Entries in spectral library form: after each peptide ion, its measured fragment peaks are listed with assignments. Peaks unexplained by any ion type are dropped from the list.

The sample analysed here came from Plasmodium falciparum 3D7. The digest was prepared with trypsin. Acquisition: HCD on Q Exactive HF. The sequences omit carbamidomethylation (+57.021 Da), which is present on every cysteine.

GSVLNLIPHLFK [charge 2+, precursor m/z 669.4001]
• {641.376, 100} = y5
• {226.118, 68} = b3-18
• {348.202, 43} = IPH internal
• {120.081, 42} = imm F
• {129.103, 24} = y1-18
• {407.270, 24} = y3
• {147.113, 22} = y1
• {110.071, 22} = imm H
• {244.128, 21} = b3
• {341.217, 18} = LNL internal
• {130.086, 16} = y1-17
• {294.180, 15} = y2
• {544.320, 15} = y4
• {454.232, 10} = b5-17
• {754.457, 9} = y6
P(correct): 99%

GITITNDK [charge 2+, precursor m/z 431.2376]
• {143.118, 100} = a2
• {86.097, 73} = imm L/I
• {129.102, 35} = y1-18
• {187.144, 33} = IT-28 internal
• {477.230, 29} = y4
• {84.081, 28} = imm K-17
• {262.140, 17} = y2
• {171.113, 16} = b2
• {147.113, 16} = y1
• {74.061, 12} = imm T
• {376.182, 11} = y3
• {215.139, 11} = IT internal
• {130.086, 10} = y1-17
• {691.361, 9} = y6
• {331.125, 8} = TND internal
• {359.155, 6} = y3-17
• {216.097, 6} = TN internal
• {87.056, 6} = imm N
• {460.202, 6} = y4-17
• {590.316, 6} = y5
• {254.149, 5} = b3-18
• {88.040, 5} = imm D
• {197.129, 4} = IT-18 internal
• {272.161, 3} = b3
• {244.130, 3} = y2-18
• {230.076, 3} = ND internal
• {459.219, 2} = y4-18
• {316.187, 2} = TIT internal
• {101.107, 2} = imm K
P(correct): 99%

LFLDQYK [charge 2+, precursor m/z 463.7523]
• {86.097, 100} = imm L/I
• {120.081, 64} = imm F
• {233.165, 27} = a2
• {129.102, 15} = y1-18
• {101.071, 14} = imm Q
• {136.076, 14} = imm Y
• {84.081, 13} = imm K-17
• {147.113, 12} = y1
• {310.176, 9} = y2
• {357.176, 9} = LDQ internal
• {421.207, 8} = y3-17
• {244.093, 8} = DQ internal
• {261.160, 7} = b2
• {130.086, 7} = y1-17
• {84.045, 7} = imm Q-17
• {553.260, 6} = y4
• {666.345, 6} = y5
• {229.118, 5} = LD internal
• {420.225, 5} = y3-18
• {201.124, 3} = LD-28 internal
• {376.186, 3} = FLD internal
• {438.234, 3} = y3
• {813.412, 3} = y6
• {88.040, 2} = imm D
• {264.135, 2} = QY-28 internal
• {504.242, 2} = FLDQ internal
• {292.165, 1} = y2-18
• {292.129, 1} = QY internal
• {407.156, 1} = DQY internal
P(correct): 99%

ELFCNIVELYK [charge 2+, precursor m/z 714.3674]
• {120.081, 100} = imm F
• {215.139, 68} = a2
• {310.176, 27} = y2
• {147.113, 24} = y1
• {243.134, 23} = b2
• {275.081, 18} = CN internal
• {136.076, 18} = imm Y
• {552.303, 17} = y4
• {651.372, 17} = y5
• {133.043, 16} = imm C(cam)
• {129.102, 15} = y1-18
• {388.165, 15} = CNI internal
• {423.260, 13} = y3
• {342.203, 13} = IVE internal
• {130.086, 12} = y1-17
• {229.118, 11} = VE internal
• {422.148, 10} = FCN internal
• {308.106, 10} = FC internal
• {878.499, 9} = y7
• {228.134, 9} = NI internal
• {456.244, 9} = NIVE internal
• {225.123, 8} = b2-18
• {1038.530, 8} = y8
• {200.140, 7} = NI-28 internal
• {102.055, 7} = a1
• {327.203, 6} = NIV internal
• {764.454, 6} = y6
• {534.295, 6} = y4-18
• {372.192, 5} = b3-18
• {185.165, 5} = IV-28 internal
• {535.233, 5} = LFCN internal
• {201.123, 5} = VE-28 internal
• {280.112, 4} = FC-28 internal
• {213.160, 4} = IV internal
• {487.235, 4} = CNIV internal
• {759.349, 4} = b6-18
• {292.166, 3} = y2-18
• {1185.597, 3} = y9
P(correct): 99%